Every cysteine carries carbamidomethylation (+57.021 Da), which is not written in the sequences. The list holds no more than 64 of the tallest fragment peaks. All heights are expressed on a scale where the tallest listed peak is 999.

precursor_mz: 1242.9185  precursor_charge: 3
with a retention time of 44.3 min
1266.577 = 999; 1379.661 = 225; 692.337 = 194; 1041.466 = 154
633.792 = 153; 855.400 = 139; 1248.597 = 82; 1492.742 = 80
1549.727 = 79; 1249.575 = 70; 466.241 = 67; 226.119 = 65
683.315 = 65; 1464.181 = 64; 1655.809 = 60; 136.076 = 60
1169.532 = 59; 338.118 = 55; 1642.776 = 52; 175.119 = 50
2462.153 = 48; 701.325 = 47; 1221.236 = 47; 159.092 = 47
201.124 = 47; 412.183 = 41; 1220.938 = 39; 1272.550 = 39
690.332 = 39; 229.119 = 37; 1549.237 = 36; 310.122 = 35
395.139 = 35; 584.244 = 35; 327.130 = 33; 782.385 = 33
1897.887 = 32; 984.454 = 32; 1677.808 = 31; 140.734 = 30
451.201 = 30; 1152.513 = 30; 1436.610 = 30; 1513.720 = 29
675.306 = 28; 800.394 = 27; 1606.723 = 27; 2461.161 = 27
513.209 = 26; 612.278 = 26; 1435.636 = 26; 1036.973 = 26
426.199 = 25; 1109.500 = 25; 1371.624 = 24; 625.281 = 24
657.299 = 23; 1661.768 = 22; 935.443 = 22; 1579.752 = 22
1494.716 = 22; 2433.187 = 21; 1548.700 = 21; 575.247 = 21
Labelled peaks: none made
ID: not identified
Measured neutral mass: 3725.734 Da

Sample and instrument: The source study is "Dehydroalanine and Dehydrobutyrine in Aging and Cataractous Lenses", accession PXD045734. The sample material stems from Homo sapiens. Sample conditions: material: lens fiber cells; extract: urea-soluble fraction. Cleavage enzyme: trypsin. Setup: Q Exactive, HCD.